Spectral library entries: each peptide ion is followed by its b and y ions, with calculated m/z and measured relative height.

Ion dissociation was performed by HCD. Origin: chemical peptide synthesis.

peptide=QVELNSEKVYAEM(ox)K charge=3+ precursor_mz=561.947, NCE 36
147.11 = 54 y1, 228.13 = 31 b2, 294.15 = 82 y2, 357.18 = 10 b3, 423.19 = 21 y3,
442.73 = 10 y7^2, 494.23 = 67 y4, 507.25 = 3 y8^2, 550.77 = 21 y9^2, 607.79 = 31 y10^2,
631.32 = 3 b11^2, 657.29 = 100 y5, 664.33 = 21 y11^2, 728.85 = 13 y12^2, 756.36 = 56 y6,
884.45 = 21 y7, 1013.50 = 10 y8, 1100.53 = 13 y9, 1214.57 = 5 y10

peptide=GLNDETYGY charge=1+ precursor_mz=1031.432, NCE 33
171.11 = 64 b2, 182.08 = 22 y1, 239.10 = 43 y2, 285.16 = 53 b3, 400.18 = 100 b4,
402.17 = 53 y3, 503.21 = 16 y4, 529.23 = 25 b5, 630.27 = 34 b6, 793.34 = 15 b7

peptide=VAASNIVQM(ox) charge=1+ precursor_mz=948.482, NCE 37
166.05 = 49 y1, 171.11 = 100 b2, 242.15 = 76 b3, 294.11 = 55 y2, 329.18 = 27 b4,
393.18 = 12 y3, 443.22 = 66 b5, 506.26 = 4 y4, 556.31 = 60 b6, 655.38 = 5 b7

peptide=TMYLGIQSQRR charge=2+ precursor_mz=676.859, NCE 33
175.12 = 73 y1, 233.10 = 100 b2, 331.22 = 5 y2, 337.69 = 5 y5^2, 394.23 = 5 y6^2,
396.16 = 73 b3, 422.74 = 12 y7^2, 459.28 = 3 y3, 479.28 = 20 y8^2, 509.24 = 8 b4,
546.31 = 9 y4, 560.81 = 48 y9^2, 566.26 = 9 b5, 626.33 = 19 y10^2, 674.37 = 12 y5,
679.35 = 8 b6, 787.45 = 5 y6, 844.47 = 23 y7, 894.44 = 5 b8, 957.56 = 11 y8,
1120.62 = 9 y9, 1178.60 = 20 b10

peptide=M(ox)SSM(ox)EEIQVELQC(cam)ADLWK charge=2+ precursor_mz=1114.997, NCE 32
147.11 = 18 y1, 235.07 = 59 b2, 322.11 = 18 b3, 333.19 = 54 y2, 446.28 = 26 y3,
469.14 = 23 b4, 561.30 = 29 y4, 598.18 = 28 b5, 632.34 = 26 y5, 727.23 = 45 b6,
792.37 = 76 y6, 840.31 = 21 b7, 920.43 = 44 y7, 968.37 = 9 b8, 1033.51 = 71 y8,
1067.44 = 9 b9, 1162.56 = 100 y9, 1261.62 = 88 y10, 1389.68 = 80 y11, 1502.77 = 45 y12,
1631.81 = 9 y13, 1760.85 = 18 y14

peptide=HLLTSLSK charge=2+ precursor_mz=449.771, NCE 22
147.11 = 13 y1, 234.14 = 16 y2, 251.15 = 73 b2, 347.23 = 2 y3, 364.23 = 7 b3,
376.72 = 1 b7^2, 434.26 = 1 y4, 465.28 = 1 b4, 535.31 = 14 y5, 552.31 = 5 b5,
648.39 = 100 y6, 665.40 = 12 b6, 752.43 = 13 b7, 761.48 = 48 y7

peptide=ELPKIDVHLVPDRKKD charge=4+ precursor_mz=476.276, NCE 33
134.04 = 53 y1, 243.13 = 14 b2, 262.14 = 16 y2, 273.67 = 19 y4^2, 369.88 = 55 y9^3,
379.71 = 48 y6^2, 402.90 = 77 y10^3, 429.25 = 12 y7^2, 441.25 = 8 y11^3, 466.76 = 5 b8^2,
478.94 = 8 y12^3, 485.79 = 21 y8^2, 521.64 = 19 y13^3, 546.34 = 11 y4, 553.99 = 67 y14^3,
554.32 = 74 y9^2, 603.85 = 14 y10^2, 661.36 = 19 y5, 696.39 = 12 b6, 717.91 = 40 y12^2,
758.42 = 100 y6, 781.95 = 18 y13^2, 857.48 = 21 y7, 970.57 = 12 y8